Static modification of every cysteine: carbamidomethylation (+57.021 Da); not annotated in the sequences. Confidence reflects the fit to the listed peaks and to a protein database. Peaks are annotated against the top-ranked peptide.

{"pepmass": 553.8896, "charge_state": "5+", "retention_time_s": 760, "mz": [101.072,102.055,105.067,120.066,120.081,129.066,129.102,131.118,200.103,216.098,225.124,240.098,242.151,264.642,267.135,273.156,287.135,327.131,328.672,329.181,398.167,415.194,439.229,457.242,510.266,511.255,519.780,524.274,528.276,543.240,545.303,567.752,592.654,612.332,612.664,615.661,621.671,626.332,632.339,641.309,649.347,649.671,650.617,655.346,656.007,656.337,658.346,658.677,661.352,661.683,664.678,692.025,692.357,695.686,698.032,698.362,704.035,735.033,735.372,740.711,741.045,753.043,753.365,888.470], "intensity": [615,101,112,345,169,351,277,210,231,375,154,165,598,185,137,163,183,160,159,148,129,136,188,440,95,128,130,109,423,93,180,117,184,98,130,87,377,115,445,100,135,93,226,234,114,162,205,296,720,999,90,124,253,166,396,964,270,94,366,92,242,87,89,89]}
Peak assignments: y1 at 120.066, y2 at 267.135, y9²⁺ at 519.780, y17³⁺ at 632.339, y18³⁺ at 661.352, y19³⁺ at 704.035, b2 at 242.151, b3 at 329.181, b4 at 457.242, b5 at 528.276, b6 at 656.337, y1-H2O at 102.055, b2-NH3 at 225.124, b4-H2O at 439.229, b5-H2O at 510.266, b5-NH3 at 511.255, int(SGA) at 216.098, int(SQA) at 287.135, int(QSQA) at 415.194, imm(Q) at 101.072, imm(F) at 120.081, y18³⁺ M+1 at 661.683
Peptide: LQSQAQQSGAQQTKKDKDKKNASFT
P(correct): 90%
Calculated monoisotopic mass: 2764.4104 Da | Matched intensity: 46% | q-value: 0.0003 | Taxon: Homo sapiens | Precursor neutral mass: 2764.412 Da | Order not shown by the fragments: L1-Q2, G9-D16, K17-S23

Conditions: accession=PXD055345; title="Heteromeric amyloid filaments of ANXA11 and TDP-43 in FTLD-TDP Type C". The sample analysed here came from Homo sapiens. Experimental condition: material: prefrontal cortex, sarkosyl-insoluble filament extract; clinical group: FTLD-TDP type C; extract: sarkosyl-insoluble, chymotrypsin digest; fraction: 2. Protease: chymotrypsin. Fragment spectra were generated by HCD and measured on Q Exactive Plus.